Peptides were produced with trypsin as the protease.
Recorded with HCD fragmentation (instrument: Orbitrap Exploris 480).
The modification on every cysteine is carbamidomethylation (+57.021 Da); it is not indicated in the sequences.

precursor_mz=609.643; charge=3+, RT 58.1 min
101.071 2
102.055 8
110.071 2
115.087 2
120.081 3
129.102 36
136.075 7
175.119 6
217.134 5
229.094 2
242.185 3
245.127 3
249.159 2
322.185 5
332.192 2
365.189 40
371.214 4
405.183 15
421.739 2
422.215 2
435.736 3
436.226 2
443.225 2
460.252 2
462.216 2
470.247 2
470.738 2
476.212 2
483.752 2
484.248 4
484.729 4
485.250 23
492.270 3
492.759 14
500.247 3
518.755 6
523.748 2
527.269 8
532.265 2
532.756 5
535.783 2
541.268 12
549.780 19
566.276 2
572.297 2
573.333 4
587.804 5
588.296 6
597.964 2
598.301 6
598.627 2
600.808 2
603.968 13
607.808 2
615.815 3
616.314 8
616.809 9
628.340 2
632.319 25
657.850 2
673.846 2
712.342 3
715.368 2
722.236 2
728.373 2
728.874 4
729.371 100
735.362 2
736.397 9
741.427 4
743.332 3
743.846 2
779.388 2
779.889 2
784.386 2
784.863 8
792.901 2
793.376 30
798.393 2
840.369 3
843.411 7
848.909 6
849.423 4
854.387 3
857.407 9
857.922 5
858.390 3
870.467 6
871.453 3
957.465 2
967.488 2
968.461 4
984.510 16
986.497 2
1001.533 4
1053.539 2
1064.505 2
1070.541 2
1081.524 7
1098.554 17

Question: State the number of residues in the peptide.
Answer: A total of 14 residues.

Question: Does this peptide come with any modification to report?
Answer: The answer is no.

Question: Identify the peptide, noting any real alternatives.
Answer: {"LKVREDENNPFYFR": 0.99}

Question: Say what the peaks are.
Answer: y5 729.371 | y5++ 365.189 | y12++ 793.376 | y4 632.319 | y3 485.250 | b9++ 549.780 | b9 1098.554 | b8 984.510 | b8++ 492.759 | precursor-NH3+++ 603.968 | b9-NH3++ 541.268 | y13++ 857.407 | imm E 102.055 | y12-NH3++ 784.863 | y6 843.411 | b9-NH3 1081.524 | imm Y 136.075 | b10++ 598.301 | y1 175.119 | b7 870.467 | y13-NH3++ 848.909 | y2 322.185 | int(PF-CO) 217.134 | b6 741.427 | b8-NH3++ 484.248 | b6++ 371.214 | imm F 120.081 | int(PF) 245.127 | b7++ 435.736 | int(VRED) 500.247 | y5-NH3 712.342 | b2 242.185 | b8-NH3 967.488 | y11++ 743.846 | y7 957.465 | int(NN) 229.094 | y6++ 422.215 | b8-H2O++ 483.752